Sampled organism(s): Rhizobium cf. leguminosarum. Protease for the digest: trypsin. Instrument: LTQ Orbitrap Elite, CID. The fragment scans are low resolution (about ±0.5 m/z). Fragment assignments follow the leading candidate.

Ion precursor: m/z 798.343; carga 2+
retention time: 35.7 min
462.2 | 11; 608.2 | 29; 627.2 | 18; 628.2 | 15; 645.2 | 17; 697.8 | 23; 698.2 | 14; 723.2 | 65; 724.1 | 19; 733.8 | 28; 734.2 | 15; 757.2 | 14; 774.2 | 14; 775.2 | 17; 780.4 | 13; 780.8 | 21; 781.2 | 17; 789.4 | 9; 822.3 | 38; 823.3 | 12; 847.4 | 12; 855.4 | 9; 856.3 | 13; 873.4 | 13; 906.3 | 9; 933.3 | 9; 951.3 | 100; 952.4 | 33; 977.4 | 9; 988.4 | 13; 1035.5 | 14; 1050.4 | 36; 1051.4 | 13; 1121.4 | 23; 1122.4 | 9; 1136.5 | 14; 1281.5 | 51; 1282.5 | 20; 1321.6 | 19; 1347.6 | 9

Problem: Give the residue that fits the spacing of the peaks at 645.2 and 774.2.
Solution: Difference 129.0, in line with glutamate (E) (residue mass 129.0).

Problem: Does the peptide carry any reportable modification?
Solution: Yes, carbamidomethylation on C4 and carbamidomethylation on C13.

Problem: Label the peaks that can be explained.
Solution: 608.2 is y5; 723.2 is y6; 822.3 is y7; 951.3 is y8; 1050.4 is y9; 1121.4 is y10; 1281.5 is y11; 697.8 is y12^2+; 645.2 is b6; 774.2 is b7; 873.4 is b8; 988.4 is b9; 933.3 is y8-H2O; 627.2 is b6-H2O; 757.2 is b7-NH3; 855.4 is b8-H2O; 856.3 is b8-NH3; 789.4 is parent-H2O^2+; 724.1 is y6 M+1; 823.3 is y7 M+1; 952.4 is y8 M+1; 1051.4 is y9 M+1; 1122.4 is y10 M+1; 1282.5 is y11 M+1

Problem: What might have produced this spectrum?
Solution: NSIC[Carbamidomethyl]AVEVDGDTC[Carbamidomethyl]R (0.99)

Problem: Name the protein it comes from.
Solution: Acyl-CoA dehydrogenase family protein (A4A59_022350, A0ACD5F3M1, Rhizobium leguminosarum), residues 135 to 148; the same sequence is also encoded elsewhere (other genes: 21).

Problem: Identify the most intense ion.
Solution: m/z 951.3: y8, the last 8 residues (EVDGDTCR), charge 1+.